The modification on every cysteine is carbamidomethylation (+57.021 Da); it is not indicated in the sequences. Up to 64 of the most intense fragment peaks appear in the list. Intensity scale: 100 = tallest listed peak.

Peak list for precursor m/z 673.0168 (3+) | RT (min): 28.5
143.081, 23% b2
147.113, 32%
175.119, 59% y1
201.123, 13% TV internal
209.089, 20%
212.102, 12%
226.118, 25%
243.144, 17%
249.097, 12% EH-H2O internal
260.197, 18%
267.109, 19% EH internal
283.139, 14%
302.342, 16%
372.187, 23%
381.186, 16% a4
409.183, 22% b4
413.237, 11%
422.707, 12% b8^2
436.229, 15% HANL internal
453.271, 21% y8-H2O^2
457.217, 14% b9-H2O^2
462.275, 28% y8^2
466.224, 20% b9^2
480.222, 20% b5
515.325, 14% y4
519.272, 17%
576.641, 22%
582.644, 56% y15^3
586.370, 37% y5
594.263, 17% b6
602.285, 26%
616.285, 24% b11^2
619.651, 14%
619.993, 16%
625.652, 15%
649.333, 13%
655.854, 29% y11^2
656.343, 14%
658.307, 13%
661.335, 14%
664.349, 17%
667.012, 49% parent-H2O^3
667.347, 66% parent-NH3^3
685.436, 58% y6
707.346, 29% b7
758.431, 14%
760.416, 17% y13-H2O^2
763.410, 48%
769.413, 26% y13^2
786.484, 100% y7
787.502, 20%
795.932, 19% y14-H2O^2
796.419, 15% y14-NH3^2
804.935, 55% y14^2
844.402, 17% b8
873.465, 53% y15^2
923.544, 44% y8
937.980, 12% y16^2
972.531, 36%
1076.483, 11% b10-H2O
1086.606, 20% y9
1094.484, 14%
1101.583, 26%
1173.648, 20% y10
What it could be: {"AAEHANLHSYHTVANLIR": "99%"}
Molecular formula: C88H137N29O26 | Calculated mass: 2016.0290 Da | Mass error: -0.2 ppm | Explained intensity: 67%

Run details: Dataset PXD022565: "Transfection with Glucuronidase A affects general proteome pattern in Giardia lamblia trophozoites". Organism(s): Giardia duodenalis assemblage B. Conditions of this sample: strain: WBC6; material: trophozoites; genotype: wild type (untransfected); medium: modified TYI-S-33. Cleaved with trypsin. Mass spectrometer: Q Exactive HF. Fragmentation method: HCD.